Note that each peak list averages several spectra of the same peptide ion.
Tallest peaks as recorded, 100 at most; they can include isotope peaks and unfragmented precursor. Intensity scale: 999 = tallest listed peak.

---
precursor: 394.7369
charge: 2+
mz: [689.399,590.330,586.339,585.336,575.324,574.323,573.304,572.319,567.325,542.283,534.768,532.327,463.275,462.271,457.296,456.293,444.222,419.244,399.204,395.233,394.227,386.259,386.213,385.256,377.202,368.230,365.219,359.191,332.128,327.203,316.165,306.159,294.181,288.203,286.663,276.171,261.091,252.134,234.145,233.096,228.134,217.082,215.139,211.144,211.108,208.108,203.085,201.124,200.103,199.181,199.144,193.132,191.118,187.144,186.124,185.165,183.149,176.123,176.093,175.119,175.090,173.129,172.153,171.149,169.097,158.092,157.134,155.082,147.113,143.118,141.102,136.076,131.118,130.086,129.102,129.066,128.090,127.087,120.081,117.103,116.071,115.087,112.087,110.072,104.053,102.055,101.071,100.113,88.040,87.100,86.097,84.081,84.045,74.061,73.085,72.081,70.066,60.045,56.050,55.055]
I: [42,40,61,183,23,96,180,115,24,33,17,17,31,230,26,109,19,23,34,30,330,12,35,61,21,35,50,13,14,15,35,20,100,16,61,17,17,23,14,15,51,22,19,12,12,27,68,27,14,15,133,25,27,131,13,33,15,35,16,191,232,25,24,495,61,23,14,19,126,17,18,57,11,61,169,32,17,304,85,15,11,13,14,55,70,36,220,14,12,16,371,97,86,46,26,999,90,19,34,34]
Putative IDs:
1. VVQPAFK, near certain
PTMs: none; Chemical formula: C38H61N9O9; Theoretical neutral mass: 787.4592 Da; Share of listed intensity explained: 49%; Bonds covered: 6 of 6; From protein: Glutathione hydrolase proenzyme (ggt, P18956); Protein positions: 169-175; Residues whose order the peaks leave open: none
Explained peaks: {"147.113": "y_1", "294.181": "y_2", "365.219": "y_3", "462.271": "y_4", "590.330": "y_5", "689.399": "y_6", "199.144": "b_2", "327.203": "b_3", "129.102": "y_1-H2O", "130.086": "y_1-NH3", "276.171": "y_2-H2O", "573.304": "y_5-NH3", "171.149": "a_2", "141.102": "internal PA-CO", "169.097": "internal PA", "228.134": "internal VQ", "316.165": "internal PAF", "444.222": "internal QPAF", "70.066": "imm(P)", "72.081": "imm(V)", "84.045": "imm(Q-NH3)", "84.081": "imm(K-NH3)", "101.071": "imm(Q)", "120.081": "imm(F)", "73.085": "imm(V) 13C", "172.153": "a_2 13C", "463.275": "y_4 13C"}

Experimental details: The sample originates from Escherichia coli. How were the ions fragmented? By HCD.